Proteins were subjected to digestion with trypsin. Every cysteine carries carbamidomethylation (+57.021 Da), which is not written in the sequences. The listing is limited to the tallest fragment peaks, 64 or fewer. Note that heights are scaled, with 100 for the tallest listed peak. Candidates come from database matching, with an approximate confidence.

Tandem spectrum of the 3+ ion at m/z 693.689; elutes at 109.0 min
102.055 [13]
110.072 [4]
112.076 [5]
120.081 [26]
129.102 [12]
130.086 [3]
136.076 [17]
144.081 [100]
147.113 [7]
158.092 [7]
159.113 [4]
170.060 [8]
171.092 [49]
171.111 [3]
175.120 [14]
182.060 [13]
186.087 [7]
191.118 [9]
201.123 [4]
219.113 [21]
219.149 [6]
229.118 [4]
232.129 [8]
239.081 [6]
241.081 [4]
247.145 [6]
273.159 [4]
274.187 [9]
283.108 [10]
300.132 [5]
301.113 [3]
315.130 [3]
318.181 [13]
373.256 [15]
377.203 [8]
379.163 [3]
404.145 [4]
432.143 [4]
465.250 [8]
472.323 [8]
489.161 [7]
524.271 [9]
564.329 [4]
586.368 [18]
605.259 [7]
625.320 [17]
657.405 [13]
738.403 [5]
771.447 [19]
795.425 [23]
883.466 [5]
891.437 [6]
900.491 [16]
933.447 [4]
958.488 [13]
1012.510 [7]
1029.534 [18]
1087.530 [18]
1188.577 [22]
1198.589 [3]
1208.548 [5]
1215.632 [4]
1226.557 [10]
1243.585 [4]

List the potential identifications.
{"FAVFVNGESVEENANVVVR": "99%"}

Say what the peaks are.
102.06 (E immonium), 120.08 (F immonium), 158.09 (y1-NH3), 175.12 (y1), 191.12 (a2), 219.11 (b2), 274.19 (y2), 300.13 (int. NAN), 301.11 (int. NGE), 315.13 (int. ENA), 318.18 (b3), 373.26 (y3), 465.25 (b4), 472.32 (y4), 586.37 (y5), 657.41 (y6), 771.45 (y7), 883.47 (y8-NH3), 900.49 (y8), 933.45 (b9-H2O), 1012.51 (y9-NH3), 1029.53 (y9), 1215.63 (y11)

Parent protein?
Ryanodine receptor 1 (Ryr1, E9PZQ0), residues 2338 to 2356.

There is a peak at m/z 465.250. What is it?
m/z: 465.250 | Ion: b4 | Description: the first 4 residues (FAVF), charge 1+

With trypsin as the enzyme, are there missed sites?
No missed cleavages.

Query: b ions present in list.
b2, b3 and b4.